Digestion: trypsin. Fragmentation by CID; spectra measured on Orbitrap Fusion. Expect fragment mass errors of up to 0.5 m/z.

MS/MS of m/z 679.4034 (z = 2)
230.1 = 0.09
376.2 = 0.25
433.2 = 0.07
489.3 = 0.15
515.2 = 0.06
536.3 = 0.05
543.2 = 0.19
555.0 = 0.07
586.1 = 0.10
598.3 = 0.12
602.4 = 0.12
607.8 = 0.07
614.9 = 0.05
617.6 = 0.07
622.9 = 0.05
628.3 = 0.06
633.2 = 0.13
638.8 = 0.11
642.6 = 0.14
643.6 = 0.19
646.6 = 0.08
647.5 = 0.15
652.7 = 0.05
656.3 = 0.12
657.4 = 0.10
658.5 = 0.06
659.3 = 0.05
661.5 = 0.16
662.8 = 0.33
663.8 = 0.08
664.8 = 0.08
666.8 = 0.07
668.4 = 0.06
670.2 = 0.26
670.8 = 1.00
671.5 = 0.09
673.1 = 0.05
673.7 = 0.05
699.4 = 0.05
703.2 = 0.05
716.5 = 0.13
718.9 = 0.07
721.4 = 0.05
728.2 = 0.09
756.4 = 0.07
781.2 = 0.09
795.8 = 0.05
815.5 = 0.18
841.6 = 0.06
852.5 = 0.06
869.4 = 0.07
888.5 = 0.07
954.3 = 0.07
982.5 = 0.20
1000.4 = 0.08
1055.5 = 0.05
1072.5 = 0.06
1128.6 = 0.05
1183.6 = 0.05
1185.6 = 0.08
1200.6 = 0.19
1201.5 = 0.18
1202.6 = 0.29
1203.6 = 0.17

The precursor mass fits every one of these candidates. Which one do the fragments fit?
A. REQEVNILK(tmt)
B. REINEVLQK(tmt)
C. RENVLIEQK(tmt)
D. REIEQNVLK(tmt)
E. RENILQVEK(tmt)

Option A: REQEVNILK(tmt). b and y ions with a match: 12 for A, 7 for B, 5 for C, 7 for D and 4 for E.

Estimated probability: 0.99
Labelled peaks: y1 (376.2), y2 (489.3), a4 (515.2), b4 (543.2), y3 (602.4), parent-H2O 2+ (670.2), y4-NH3 (699.4), y4 (716.5), b6 (756.4), y5 (815.5), b7 (869.4), b8 (982.5), y7-NH3 (1055.5), y7 (1072.5), y8-H2O (1183.6)